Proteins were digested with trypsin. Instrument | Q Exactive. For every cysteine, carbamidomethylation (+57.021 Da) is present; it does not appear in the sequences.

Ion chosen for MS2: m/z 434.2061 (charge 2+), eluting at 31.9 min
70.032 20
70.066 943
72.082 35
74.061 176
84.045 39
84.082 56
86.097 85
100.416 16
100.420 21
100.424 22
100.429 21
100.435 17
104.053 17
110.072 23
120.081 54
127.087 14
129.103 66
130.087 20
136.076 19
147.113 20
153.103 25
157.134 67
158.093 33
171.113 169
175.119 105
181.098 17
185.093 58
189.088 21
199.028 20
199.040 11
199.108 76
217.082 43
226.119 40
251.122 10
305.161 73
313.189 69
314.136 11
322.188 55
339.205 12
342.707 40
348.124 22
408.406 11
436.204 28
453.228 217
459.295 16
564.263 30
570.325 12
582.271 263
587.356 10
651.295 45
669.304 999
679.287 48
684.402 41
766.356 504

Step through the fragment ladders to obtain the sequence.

With m/z 434.2061 and charge 2+, the precursor has a neutral mass of 866.398 Da.

The y ions, taken from the C-terminus, build up from water plus a proton (19.018):
y1 175.119: +156.101 = R
y2 322.188: +147.069 = F
y3 453.228: +131.040 = M
y4 582.271: +129.043 = E
y5 669.304: +87.033 = S
y6 766.356: +97.052 = P
How far from the last y ion to MH+? 101.05 = T

Peptide match TPSEMFR; calc. mass 866.396 Da.

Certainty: firm
Fragment assignments: 70.066 is imm(P) | 74.061 is a_1 | 84.045 is imm(E-H2O) | 104.053 is imm(M) | 120.081 is imm(F) | 158.093 is y_1-NH3 | 171.113 is a_2 | 175.119 is y_1 | 181.098 is b_2-H2O | 185.093 is int(PS) | 189.088 is int(SE-CO) | 199.108 is b_2 | 217.082 is int(SE) | 305.161 is y_2-NH3 | 314.136 is int(PSE) | 322.188 is y_2 | 348.124 is int(SEM) | 436.204 is y_3-NH3 | 453.228 is y_3 | 564.263 is y_4-H2O | 582.271 is y_4 | 651.295 is y_5-H2O | 669.304 is y_5 | 766.356 is y_6